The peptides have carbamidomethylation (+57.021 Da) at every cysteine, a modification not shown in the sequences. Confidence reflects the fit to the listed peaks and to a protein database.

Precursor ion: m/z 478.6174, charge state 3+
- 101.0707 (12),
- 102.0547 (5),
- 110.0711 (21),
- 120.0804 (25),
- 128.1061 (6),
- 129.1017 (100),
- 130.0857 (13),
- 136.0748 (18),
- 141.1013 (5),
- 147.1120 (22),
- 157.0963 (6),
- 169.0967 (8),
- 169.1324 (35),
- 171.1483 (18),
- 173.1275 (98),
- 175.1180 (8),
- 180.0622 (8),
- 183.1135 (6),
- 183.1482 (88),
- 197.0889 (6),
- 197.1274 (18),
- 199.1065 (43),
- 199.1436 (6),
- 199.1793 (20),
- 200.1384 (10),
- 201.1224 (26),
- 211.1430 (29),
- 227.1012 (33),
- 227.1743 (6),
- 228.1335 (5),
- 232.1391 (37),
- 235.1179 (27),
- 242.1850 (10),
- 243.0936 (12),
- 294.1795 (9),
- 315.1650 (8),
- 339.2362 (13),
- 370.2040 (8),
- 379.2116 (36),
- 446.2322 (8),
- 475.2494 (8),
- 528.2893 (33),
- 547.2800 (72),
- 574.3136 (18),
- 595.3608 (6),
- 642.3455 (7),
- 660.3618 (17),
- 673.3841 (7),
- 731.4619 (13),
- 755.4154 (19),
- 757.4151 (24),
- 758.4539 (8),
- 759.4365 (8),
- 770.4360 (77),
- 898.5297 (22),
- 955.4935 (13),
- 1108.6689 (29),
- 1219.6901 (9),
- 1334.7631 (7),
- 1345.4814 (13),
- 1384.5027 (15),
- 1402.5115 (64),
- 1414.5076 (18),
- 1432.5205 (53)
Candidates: {"VPEPLKPVVEQAK": "99%"}
Mods: none; Chemical formula: C66H112N16O19; Calculated mass: 1432.8290 Da; Bonds covered: 9 of 12
Identified fragments: [(147.1120, "y1"), (475.2494, "y4"), (574.3136, "y5"), (673.3841, "y6"), (770.4360, "y7"), (898.5297, "y8"), (1108.6689, "y10"), (1334.7631, "y12"), (197.1274, "b2"), (129.1017, "y1-H2O"), (130.0857, "y1-NH3"), (200.1384, "y2-H2O"), (201.1224, "y2-NH3"), (1219.6901, "y11-H2O"), (169.1324, "a2"), (339.2362, "internal PLK"), (101.0707, "imm Q"), (102.0547, "imm E")]

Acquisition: For digestion, trypsin was used. Data acquired on Q Exactive. The peak lists were processed by MaxQuant, which moves fragments of known charge to their 1+ m/z.